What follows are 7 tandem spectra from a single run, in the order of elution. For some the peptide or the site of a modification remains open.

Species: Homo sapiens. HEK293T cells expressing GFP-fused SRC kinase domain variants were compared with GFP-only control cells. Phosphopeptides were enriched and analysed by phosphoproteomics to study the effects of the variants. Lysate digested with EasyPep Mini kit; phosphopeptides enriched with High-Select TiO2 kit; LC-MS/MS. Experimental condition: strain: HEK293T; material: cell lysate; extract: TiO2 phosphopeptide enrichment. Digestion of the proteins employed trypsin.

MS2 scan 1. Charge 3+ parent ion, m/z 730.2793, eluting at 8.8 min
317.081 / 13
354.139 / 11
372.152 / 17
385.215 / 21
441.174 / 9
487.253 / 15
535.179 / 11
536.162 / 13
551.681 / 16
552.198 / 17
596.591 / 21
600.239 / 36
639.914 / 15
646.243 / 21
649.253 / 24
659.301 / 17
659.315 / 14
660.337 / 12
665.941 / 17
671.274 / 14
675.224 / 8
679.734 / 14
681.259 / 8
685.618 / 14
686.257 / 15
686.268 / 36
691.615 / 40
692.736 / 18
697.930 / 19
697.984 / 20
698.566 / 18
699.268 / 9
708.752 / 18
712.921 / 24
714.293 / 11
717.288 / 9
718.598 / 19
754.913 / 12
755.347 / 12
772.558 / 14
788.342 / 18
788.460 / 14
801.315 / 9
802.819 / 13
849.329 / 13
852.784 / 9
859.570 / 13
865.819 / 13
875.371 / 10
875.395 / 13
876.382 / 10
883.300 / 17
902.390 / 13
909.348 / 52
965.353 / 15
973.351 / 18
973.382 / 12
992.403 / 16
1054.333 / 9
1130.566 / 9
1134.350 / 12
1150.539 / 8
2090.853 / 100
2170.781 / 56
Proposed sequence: ENQSEGKGS[+79.9663]DSDSEGDNPEK [45%]; else ENQSEGKGSDS[+79.9663]DSEGDNPEK [45%]
Protein match: Vacuolar protein sorting-associated protein 4A (VPS4A, Q9UN37)
Location: 87-106
Species: Homo sapiens
Measured neutral mass: 2187.816 Da
Interpreted peaks (first sequence): 354.139: b3-H2O, 372.152: b3, 441.174: b4-H2O, 487.253: y4, 649.253: y18(3+), 659.301: y6, 692.736: b13-NH3(2+), 708.752: y13(2+), 788.342: y7, 801.315: y15(2+), 865.819: y16(2+), 875.371: y8, 876.382: y8+i, 909.348: y17(2+), 973.382: y18(2+)

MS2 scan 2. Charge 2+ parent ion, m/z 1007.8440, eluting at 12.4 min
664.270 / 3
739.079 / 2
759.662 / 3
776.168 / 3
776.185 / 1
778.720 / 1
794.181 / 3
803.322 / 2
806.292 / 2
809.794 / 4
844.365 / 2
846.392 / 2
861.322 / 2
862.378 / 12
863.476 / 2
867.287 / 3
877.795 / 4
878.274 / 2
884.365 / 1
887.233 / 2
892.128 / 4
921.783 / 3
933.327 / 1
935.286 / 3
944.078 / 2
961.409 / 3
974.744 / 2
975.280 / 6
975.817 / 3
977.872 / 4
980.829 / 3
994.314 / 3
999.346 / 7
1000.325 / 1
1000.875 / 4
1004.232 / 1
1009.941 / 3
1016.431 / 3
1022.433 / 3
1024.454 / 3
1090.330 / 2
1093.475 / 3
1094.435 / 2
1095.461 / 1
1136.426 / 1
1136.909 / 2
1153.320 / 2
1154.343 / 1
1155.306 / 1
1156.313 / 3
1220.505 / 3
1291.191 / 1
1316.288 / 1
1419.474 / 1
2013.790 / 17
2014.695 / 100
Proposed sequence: ENC[+57.0215]M[+15.9949]Y[+79.9663]QAC[+57.0215]PTQDC[+57.0215]NK [90%]
Modified residues: carbamidomethylation on C3, oxidation on M4, phosphorylation on Y5, carbamidomethylation on C8 and carbamidomethylation on C13
Molecular formula: C74H116N23O33PS4
Protein match: Replication protein A 70 kDa DNA-binding subunit (RPA1, P27694)
Location: 474-488
Species: Homo sapiens
Measured neutral mass: 2013.673 Da
Interpreted peaks: 664.270: y5, 776.185: b5-H2O, 794.181: b5, 806.292: y12(2+), 844.365: y7-H2O, 862.378: y7, 877.795: y13-NH3(2+), 975.280: b7-H2O, 999.346: precursor-NH3(2+), 1153.320: b8, 2014.695: precursor

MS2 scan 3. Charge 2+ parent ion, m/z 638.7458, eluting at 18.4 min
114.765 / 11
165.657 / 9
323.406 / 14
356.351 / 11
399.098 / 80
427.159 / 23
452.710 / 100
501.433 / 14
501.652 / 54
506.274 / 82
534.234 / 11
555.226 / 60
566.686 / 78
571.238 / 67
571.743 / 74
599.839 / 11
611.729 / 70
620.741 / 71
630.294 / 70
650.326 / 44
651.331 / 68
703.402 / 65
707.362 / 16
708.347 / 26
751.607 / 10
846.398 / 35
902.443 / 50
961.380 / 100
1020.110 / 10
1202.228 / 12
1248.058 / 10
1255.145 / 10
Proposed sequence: EEGS[+79.9663]SGSGPSFR [60%]; else EEGSS[+79.9663]GSGPSFR [25%]
Protein match: M-phase inducer phosphatase 3 (CDC25C, P30307)
Location: 11-22
Species: Homo sapiens
Measured neutral mass: 1275.477 Da
Interpreted peaks (first sequence): 506.274: y4, 650.326: y6, 961.380: y9

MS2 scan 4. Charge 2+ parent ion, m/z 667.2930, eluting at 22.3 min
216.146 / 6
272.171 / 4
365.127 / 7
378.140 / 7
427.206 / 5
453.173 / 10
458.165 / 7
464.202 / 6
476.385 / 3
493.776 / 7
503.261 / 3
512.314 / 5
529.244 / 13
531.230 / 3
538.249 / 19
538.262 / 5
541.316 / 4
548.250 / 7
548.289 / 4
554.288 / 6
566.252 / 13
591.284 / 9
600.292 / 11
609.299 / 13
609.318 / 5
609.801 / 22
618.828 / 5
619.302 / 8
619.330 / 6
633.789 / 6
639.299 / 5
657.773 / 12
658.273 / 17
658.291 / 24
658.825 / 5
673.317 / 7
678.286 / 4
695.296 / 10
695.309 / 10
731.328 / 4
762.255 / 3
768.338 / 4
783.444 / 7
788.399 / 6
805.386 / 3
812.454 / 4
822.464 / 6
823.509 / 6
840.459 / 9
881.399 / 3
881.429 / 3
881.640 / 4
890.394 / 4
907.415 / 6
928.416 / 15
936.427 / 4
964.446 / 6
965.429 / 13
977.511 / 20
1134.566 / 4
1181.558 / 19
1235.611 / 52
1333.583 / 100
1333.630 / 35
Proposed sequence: EEHGIELSS[+79.9663]PR [75%]; else EEHGIELS[+79.9663]SPR [25%]
Protein match: Chromodomain-helicase-DNA-binding protein 2 (CHD2, O14647)
Location: 1357-1367
Species: Homo sapiens
Measured neutral mass: 1332.571 Da
Interpreted peaks (first sequence): 272.171: y2, 378.140: b3-H2O, 453.173: b4, 529.244: y9-H2O(2+), 538.249: y9(2+), 538.262: a5, 541.316: y5-H3PO4, 548.250: b5-H2O, 566.252: b5, 658.291: precursor-H2O(2+), 695.296: b6, 768.338: y6, 783.444: y7-H3PO4, 840.459: y8-H3PO4, 881.399: y7, 964.446: b9-H3PO4, 977.511: y9-H3PO4, 1333.583: precursor

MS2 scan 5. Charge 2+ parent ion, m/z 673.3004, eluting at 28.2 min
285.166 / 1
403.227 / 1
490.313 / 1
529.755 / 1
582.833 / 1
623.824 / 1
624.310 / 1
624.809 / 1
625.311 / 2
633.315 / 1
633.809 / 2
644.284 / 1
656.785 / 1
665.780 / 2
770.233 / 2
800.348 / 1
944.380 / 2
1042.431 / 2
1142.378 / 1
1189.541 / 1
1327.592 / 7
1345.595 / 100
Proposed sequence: RWIY[+79.9663]EDVER [90%]
Modified residues: phosphorylation on Y4
Molecular formula: C57H85N16O20P
Protein match: Calumenin (CALU, O43852)
Location: 103-111
Species: Homo sapiens
Measured neutral mass: 1344.586 Da
Interpreted peaks: 403.227: y3, 624.310: precursor-H3PO4(2+), 624.809: precursor-H3PO4(2+)+i, 1042.431: b7, 1345.595: precursor

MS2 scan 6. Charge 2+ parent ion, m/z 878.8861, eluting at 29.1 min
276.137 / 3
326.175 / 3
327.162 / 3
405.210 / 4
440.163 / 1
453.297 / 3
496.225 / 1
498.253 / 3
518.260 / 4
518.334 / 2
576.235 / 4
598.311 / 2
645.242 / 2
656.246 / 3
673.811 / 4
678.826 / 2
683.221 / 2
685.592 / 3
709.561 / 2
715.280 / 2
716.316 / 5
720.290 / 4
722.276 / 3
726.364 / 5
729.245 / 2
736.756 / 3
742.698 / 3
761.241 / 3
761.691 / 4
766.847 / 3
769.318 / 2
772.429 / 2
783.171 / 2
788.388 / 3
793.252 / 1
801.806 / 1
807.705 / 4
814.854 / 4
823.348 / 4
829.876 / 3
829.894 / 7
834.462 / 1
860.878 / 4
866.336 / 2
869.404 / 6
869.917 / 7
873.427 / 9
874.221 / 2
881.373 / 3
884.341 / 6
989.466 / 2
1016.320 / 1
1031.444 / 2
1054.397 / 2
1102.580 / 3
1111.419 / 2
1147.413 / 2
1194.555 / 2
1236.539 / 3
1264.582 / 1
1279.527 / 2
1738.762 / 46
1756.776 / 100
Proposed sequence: EPVY[+79.9663]SLDFQHGTAGR [85%]; else EPVYS[+79.9663]LDFQHGTAGR [5%]
Modified residues: phosphorylation on Y4
Molecular formula: C74H110N21O27P
Protein match: Chromatin assembly factor 1 subunit B (CHAF1B, Q13112)
Location: 14-28
Species: Homo sapiens
Measured neutral mass: 1755.758 Da
Interpreted peaks (first sequence): 326.175: b3, 598.311: y6, 656.246: b5, 716.316: y12(2+), 726.364: y7, 769.318: b6, 829.894: precursor-H3PO4(2+), 866.336: b7-H2O, 873.427: y8, 884.341: b7, 1279.527: b10-NH3, 1756.776: precursor

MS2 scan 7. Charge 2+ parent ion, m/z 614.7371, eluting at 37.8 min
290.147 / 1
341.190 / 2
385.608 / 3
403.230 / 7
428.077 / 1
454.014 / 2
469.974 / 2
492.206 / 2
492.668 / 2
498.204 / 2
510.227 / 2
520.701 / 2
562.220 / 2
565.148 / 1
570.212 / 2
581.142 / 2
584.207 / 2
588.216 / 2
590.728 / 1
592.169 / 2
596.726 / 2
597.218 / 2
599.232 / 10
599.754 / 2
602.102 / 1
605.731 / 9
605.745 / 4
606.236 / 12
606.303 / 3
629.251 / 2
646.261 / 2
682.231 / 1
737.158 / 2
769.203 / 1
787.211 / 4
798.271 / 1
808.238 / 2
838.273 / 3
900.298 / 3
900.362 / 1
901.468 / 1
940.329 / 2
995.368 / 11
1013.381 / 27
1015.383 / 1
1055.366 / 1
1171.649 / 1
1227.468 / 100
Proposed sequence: GTGLLS[+79.9663]SDY[+79.9663]R [40%]; else GTGLLSS[+79.9663]DY[+79.9663]R [30%]; else GTGLLS[+79.9663]S[+79.9663]DYR [20%]
Protein match: Zinc finger CCCH-type antiviral protein 1 (ZC3HAV1, Q7Z2W4)
Location: 402-411
Species: Homo sapiens
Measured neutral mass: 1227.460 Da
Interpreted peaks (first sequence): 605.731: precursor-H2O(2+), 606.236: precursor-H2O(2+)+i, 769.203: y5-H2O, 787.211: y5, 900.298: y6, 995.368: y7-H2O, 1013.381: y7